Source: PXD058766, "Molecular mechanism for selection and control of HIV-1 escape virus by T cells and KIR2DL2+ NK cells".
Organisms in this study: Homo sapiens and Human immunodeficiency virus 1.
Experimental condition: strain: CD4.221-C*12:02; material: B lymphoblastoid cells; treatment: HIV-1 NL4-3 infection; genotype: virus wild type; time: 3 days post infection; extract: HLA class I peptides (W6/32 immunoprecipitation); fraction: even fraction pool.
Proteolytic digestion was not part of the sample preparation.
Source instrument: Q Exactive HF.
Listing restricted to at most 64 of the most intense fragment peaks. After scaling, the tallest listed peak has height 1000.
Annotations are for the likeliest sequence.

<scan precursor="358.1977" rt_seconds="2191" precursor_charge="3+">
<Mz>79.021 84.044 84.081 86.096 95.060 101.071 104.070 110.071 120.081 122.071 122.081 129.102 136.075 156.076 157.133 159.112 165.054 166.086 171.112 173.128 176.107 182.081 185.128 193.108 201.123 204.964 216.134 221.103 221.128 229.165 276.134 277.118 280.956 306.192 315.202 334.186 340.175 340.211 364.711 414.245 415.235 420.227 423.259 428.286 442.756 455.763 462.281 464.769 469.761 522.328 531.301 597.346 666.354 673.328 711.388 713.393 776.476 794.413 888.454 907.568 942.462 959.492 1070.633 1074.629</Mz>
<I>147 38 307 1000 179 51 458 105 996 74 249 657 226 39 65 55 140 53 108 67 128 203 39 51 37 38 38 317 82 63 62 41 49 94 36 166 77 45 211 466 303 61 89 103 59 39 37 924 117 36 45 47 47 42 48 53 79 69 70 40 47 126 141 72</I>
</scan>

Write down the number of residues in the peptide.
9 amino acid residues.

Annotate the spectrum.
y1	166.086
y5	673.328
y7	888.454
y8	959.492
b2	185.128
y2-H2O	276.134
y2-NH3	277.118
y8-NH3	942.462
a2	157.133
imm. E-H2O	84.044
imm. K-NH3	84.081
imm. L/I	86.096
imm. Q	101.071
imm. H	110.071
imm. F	120.081

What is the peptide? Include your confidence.
LASKEIHQF
Reliability: almost certain

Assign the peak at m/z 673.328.
The peak at m/z 673.328 comes from y5, that is, the last 5 residues (EIHQF), charge 1+.

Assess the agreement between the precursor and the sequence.
Referenced to the computed m/z of 358.1977, the error is 0.0 ppm.

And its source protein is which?
Spectrin beta chain, non-erythrocytic 1 (SPTBN1, Q01082, Homo sapiens), residues 1482 to 1490.